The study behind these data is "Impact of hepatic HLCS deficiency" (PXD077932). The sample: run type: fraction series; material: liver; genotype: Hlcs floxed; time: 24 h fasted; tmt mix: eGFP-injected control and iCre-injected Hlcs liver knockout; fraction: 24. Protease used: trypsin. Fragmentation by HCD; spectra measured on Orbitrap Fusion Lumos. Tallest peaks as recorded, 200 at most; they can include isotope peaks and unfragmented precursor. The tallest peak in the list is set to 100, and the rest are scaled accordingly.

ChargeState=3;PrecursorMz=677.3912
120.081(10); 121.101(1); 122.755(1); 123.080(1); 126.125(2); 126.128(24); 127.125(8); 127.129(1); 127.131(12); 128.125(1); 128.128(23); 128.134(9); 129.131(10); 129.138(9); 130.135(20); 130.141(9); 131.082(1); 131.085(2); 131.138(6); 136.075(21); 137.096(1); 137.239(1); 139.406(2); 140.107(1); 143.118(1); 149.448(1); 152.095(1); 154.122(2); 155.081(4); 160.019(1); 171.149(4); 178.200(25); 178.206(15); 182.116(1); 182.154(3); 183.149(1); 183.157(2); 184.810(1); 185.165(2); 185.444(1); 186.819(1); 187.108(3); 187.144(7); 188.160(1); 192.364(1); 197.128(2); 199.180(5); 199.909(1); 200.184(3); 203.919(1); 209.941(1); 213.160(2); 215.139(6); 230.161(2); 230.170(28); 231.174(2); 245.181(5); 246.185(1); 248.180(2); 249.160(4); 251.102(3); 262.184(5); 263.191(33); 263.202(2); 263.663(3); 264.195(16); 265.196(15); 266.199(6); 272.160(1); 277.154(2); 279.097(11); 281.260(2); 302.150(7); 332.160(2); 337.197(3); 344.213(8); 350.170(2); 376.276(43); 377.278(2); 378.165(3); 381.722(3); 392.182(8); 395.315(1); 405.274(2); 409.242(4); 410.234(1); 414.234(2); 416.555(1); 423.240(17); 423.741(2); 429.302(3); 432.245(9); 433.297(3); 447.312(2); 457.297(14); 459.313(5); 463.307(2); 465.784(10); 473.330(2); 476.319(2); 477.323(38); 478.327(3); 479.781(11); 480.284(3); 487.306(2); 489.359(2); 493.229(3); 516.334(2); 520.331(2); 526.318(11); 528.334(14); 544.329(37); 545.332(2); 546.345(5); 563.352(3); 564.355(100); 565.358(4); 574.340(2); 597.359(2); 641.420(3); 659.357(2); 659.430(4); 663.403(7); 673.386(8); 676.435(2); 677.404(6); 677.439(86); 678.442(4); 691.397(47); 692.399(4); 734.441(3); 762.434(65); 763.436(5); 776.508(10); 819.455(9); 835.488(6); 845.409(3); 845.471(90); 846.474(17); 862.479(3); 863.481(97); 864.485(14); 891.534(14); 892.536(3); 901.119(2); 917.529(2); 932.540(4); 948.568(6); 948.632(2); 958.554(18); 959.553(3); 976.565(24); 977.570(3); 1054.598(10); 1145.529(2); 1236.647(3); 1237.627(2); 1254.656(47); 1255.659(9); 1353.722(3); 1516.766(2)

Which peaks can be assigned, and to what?
immonium F (120.08); reporter (126.13); reporter (126.13); reporter (127.13); reporter (127.13); reporter (127.13); reporter (128.13); reporter (128.13); reporter (128.13); reporter (129.13); reporter (129.14); reporter (130.14); reporter (130.14); reporter (131.14); immonium Y (136.08); int(VL-CO) (185.17); int(TI-CO) (187.14); int(TI-H2O) (197.13); int(VL) (213.16); int(TI) (215.14); y2-H2O++ (230.16); whole tag (230.17); whole tag M+1 (231.17); int(IY-CO) (249.16); int(YD-CO) (251.10); int(IY) (277.15); int(YD) (279.10); b1+ (344.21); y1+ (376.28); y1+ M+1 (377.28); int(YDV) (378.17); int(IYD) (392.18); a2+ (429.30); b2+ (457.30); y2-H2O+ (459.31); y2+ (477.32); y2+ M+1 (478.33); int(TIYD) (493.23); a3+ (516.33); b3-H2O+ (526.32); b3+ (544.33); b3+ M+1 (545.33); y3-H2O+ (546.35); y3+ (564.36); y3+ M+1 (565.36); y4-H2O+ (659.43); a4+ (663.40); b4-H2O+ (673.39); b4+ (691.40); b4+ M+1 (692.40); a5+ (734.44); b5+ (762.43); b5+ M+1 (763.44); y5+ (776.51); a6+ (835.49); b6-H2O+ (845.47); b6-H2O+ M+1 (846.47); b6+ (863.48); b6+ M+1 (864.49); y6+ (891.53); y6+ M+1 (892.54); a7+ (948.57); b7-H2O+ (958.55); b7-H2O+ M+1 (959.55); b7+ (976.57); b7+ M+1 (977.57); y7+ (1054.60); b9-H2O+ (1236.65); b9-NH3+ (1237.63); b9+ (1254.66); b9+ M+1 (1255.66); b10+ (1353.72)

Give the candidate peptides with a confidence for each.
[+229.1629]-NLSFATIYDVLSTK[+229.1629] (confident, 99%)

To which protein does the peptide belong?
Acid ceramidase (Asah1, Q9WV54), residues 347 to 360.

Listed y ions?
y1, y2, y3, y5, y6 and y7.